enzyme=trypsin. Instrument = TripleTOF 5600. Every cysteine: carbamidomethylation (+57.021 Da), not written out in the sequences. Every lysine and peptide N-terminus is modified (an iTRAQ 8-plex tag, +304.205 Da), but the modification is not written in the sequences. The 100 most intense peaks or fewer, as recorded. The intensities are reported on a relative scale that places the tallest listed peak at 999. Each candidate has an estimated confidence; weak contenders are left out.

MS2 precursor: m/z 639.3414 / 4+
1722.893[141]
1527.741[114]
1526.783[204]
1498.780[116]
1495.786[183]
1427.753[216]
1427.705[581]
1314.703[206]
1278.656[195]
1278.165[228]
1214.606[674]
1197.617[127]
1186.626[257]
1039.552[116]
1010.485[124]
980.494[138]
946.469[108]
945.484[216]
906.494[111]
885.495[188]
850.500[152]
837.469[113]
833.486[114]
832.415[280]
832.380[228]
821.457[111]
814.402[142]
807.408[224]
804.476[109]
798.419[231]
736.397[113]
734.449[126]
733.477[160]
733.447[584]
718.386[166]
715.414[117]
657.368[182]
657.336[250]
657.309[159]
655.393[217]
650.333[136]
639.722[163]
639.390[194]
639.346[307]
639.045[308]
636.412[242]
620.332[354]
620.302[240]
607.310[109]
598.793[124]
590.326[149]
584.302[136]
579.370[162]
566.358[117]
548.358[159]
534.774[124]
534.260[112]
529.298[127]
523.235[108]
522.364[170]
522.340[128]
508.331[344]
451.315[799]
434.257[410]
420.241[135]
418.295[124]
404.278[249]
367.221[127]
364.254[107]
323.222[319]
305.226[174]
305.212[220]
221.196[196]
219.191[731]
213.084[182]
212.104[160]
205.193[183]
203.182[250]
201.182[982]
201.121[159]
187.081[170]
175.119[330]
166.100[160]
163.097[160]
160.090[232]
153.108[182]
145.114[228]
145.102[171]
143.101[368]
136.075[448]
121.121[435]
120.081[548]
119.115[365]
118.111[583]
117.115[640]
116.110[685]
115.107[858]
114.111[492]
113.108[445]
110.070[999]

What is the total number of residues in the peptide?
Length: 18 residues.

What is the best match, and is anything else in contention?
* DREFAGSFVNVSHAPNAK (prob. 99%)

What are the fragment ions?
  110.070 imm H
  115.107 tag reporter
  451.315 y1
  116.110 tag reporter
  1214.606 b8
  117.115 tag reporter
  733.447 y4
  118.111 tag reporter
  1427.705 b10
  114.111 tag reporter
  113.108 tag reporter
  121.121 tag reporter
  119.115 tag reporter
  639.346 parent++++
  657.336 b9++
  798.419 b12-H2O++
  807.408 b12++
  305.212 intact tag
  1526.783 b11
  522.364 y2
  980.494 b6
  584.302 b13+++
  420.241 b1
  367.221 y4++
  734.449 y4 isotope
  598.793 b8-H2O++
  1498.780 a11
  804.476 y5

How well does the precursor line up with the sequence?
The theoretical m/z is 639.3460, which gives an error of -7.2 ppm.

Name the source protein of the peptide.
Tyrosinase copper-binding domain-containing protein (Ahy_B03g063277, A0A444ZWV1), residues 507 to 524; the same sequence is also encoded elsewhere (other genes: 1).

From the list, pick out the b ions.
b1, b6, b8, b9, b10, b11, b12 and b13.

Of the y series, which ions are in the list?
y1, y2, y4 and y5.